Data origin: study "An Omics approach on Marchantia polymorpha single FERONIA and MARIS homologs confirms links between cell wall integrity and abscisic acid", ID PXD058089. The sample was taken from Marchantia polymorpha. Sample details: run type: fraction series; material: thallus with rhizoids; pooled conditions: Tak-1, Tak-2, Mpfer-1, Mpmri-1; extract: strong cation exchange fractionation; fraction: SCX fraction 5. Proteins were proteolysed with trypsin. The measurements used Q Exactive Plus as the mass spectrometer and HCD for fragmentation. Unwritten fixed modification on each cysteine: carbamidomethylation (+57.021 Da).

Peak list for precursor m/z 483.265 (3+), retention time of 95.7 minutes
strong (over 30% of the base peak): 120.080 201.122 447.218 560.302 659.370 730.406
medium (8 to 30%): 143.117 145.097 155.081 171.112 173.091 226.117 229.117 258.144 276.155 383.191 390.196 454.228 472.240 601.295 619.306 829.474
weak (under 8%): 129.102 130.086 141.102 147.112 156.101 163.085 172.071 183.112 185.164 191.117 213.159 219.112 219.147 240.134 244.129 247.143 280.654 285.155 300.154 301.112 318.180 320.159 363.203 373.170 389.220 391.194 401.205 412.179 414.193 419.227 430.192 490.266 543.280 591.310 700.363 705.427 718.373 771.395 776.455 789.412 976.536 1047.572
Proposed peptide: DLATAFVAVLGNEK - 99%
Theoretical neutral mass: 1446.7718 Da
Bond coverage: 12 of 13
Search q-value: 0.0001
Observed mass: 1446.773 Da
Residues whose order the peaks leave open: D1-L2
Peaks accounted for:
201.122,a_2
447.218,y_4
560.302,y_5
730.406,y_7
659.370,y_6
120.080,immonium F
229.117,b_2
454.228,b_5-H2O
143.117,int VA-CO
226.117,int ATA-H2O
619.306,b_6
829.474,y_8
472.240,b_5
383.191,b_4-H2O
171.112,int VA
390.196,y_3
258.144,y_2-H2O
276.155,y_2
155.081,int AT-H2O
601.295,b_6-H2O
173.091,int AT
145.097,int AT-CO
147.112,y_1
718.373,b_7
300.154,b_3
318.180,int AFV
543.280,y_5-NH3
219.112,int AF
700.363,b_7-H2O
185.164,int VL-CO
320.159,int TAF
129.102,y_1-H2O
976.536,y_9
219.147,int FV-CO
414.193,int LGNE
285.155,int LGN
172.071,int GN
191.117,int AF-CO
280.654,y_5 2+
430.192,y_4-NH3
391.194,int ATAF
771.395,b_8-H2O
373.170,y_3-NH3
789.412,b_8
401.205,b_4
1047.572,y_10
130.086,y_1-NH3
301.112,int GNE
244.129,int ATA
247.143,int FV
591.310,a_6
213.159,int VL
419.227,int TAFV